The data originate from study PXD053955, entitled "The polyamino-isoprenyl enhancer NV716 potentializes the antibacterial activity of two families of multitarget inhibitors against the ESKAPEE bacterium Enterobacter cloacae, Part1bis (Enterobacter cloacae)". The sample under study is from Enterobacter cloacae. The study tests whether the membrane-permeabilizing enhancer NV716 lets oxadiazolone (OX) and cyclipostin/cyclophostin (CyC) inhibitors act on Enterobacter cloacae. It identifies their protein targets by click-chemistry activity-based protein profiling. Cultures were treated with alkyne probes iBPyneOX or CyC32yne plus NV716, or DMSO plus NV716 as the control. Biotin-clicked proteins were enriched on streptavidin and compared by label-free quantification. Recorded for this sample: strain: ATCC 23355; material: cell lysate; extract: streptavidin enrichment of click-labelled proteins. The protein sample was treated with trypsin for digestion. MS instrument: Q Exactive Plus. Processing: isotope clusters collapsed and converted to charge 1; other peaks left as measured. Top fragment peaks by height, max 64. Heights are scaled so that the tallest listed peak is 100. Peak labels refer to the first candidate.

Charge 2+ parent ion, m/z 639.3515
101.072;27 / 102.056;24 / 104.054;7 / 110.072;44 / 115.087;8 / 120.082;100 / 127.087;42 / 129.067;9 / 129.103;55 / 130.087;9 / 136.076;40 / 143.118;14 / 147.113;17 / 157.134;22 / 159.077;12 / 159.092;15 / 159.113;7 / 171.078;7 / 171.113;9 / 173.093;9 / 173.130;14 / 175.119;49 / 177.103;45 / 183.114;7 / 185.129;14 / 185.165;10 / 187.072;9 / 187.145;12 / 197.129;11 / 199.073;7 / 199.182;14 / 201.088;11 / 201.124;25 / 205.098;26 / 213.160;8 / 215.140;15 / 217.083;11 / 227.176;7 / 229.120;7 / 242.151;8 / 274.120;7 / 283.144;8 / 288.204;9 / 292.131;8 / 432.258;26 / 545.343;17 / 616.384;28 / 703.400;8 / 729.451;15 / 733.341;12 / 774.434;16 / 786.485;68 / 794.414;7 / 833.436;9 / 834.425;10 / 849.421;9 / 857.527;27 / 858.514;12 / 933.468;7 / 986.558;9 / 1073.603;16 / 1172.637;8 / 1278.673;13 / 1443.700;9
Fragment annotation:
* 102.056 = immonium E
* 120.082 = immonium F
* 175.119 = y1
* 177.103 = a2
* 205.098 = b2
* 242.151 = internal AGL
* 274.120 = b3-H2O
* 292.131 = b3
* 432.258 = y4
* 545.343 = y5
* 616.384 = y6
* 729.451 = y7
* 733.341 = b8
* 786.485 = y8
* 857.527 = y9
* 986.558 = y10
* 1073.603 = y11
Sequence: GFSEAGLALGLSR
Est. probability: 90%
Also possible: nothing close
PTMs: none | Elemental formula: C56H92N16O18 | Calculated mass: 1276.6776 Da | Error: +8.5 ppm | Share of listed intensity explained: 43% | Bond coverage: 9 of 12 | Neutral mass: 1276.688 Da | Order taken from the database: G1-F2, G10-S12